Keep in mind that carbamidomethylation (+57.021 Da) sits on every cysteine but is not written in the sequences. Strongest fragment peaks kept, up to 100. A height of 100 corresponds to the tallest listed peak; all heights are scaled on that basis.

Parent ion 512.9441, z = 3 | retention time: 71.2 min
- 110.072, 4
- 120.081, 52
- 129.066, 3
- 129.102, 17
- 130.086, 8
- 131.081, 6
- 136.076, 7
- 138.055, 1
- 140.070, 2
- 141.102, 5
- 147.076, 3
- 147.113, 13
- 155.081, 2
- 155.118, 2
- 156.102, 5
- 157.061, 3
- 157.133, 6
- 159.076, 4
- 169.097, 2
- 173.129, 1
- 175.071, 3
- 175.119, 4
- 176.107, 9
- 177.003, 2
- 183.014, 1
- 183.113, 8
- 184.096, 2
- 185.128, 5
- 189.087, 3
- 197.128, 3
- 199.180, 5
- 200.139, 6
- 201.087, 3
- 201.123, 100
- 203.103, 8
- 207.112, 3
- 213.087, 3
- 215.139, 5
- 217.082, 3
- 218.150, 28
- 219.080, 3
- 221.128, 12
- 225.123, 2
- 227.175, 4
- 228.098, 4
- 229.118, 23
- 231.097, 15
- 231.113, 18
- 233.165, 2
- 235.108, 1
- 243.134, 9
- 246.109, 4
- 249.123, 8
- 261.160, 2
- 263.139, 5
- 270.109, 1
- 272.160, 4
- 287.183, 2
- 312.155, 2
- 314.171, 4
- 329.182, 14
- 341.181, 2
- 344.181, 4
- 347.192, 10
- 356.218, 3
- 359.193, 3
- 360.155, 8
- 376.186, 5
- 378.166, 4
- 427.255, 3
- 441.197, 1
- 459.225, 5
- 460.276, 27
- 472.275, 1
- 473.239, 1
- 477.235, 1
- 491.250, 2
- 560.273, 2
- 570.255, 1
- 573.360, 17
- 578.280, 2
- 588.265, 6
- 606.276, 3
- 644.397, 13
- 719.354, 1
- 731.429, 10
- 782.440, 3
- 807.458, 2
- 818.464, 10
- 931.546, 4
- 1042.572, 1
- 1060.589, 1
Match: DLFTELSSAIIEAK
Estimated confidence: 99%
Chemical formula: C69H113N15O24
Explained intensity: 85%
Bond coverage: 12 of 13
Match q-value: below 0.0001
Neutral mass: 1535.810 Da
Order not fixed by the main ion series: D1-L2
Ions assigned: 120.081 -> immonium F, 129.102 -> y1-H2O, 130.086 -> y1-NH3, 131.081 -> internal SA-CO, 147.076 -> internal SS-CO, 147.113 -> y1, 157.061 -> internal SS-H2O, 157.133 -> internal AI-CO, 159.076 -> internal SA, 175.071 -> internal SS, 185.128 -> internal AI, 199.180 -> internal II-CO, 200.139 -> y2-H2O, 201.087 -> internal EA, 201.123 -> a2, 203.103 -> internal TE-CO, 213.087 -> internal TE-H2O, 215.139 -> internal EL-CO, 218.150 -> y2, 221.128 -> internal FT-CO, 225.123 -> internal EL-H2O, 227.175 -> internal II, 228.098 -> internal SSA-H2O, 229.118 -> b2, 231.097 -> internal TE, 231.113 -> internal FT-H2O, 233.165 -> internal LF-CO, 243.134 -> internal EL, 246.109 -> internal SSA, 249.123 -> internal FT, 261.160 -> internal LF, 272.160 -> internal SAI, 287.183 -> y5²⁺, 314.171 -> internal IEA, 329.182 -> y3-H2O, 344.181 -> internal TEL, 347.192 -> y3, 356.218 -> internal IIE, 359.193 -> internal LSSA, 360.155 -> internal FTE-H2O, 376.186 -> b3, 378.166 -> internal FTE, 427.255 -> internal AIIE, 459.225 -> b4-H2O, 460.276 -> y4, 477.235 -> b4, 491.250 -> internal LFTE, 573.360 -> y5, 578.280 -> a5, 588.265 -> b5-H2O, 606.276 -> b5, 644.397 -> y6, 719.354 -> b6, 731.429 -> y7, 818.464 -> y8, 931.546 -> y9, 1042.572 -> y10-H2O, 1060.589 -> y10

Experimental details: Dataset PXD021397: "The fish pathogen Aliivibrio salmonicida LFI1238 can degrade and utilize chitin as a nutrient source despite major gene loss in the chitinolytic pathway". Origin (species): Aliivibrio salmonicida LFI1238. Sample conditions: strain: LFI1238; medium: minimal medium with 1% beta-chitin as sole carbon source; time: mid-exponential phase. The digestion used trypsin. Instrument: Q Exactive (fragmentation by HCD).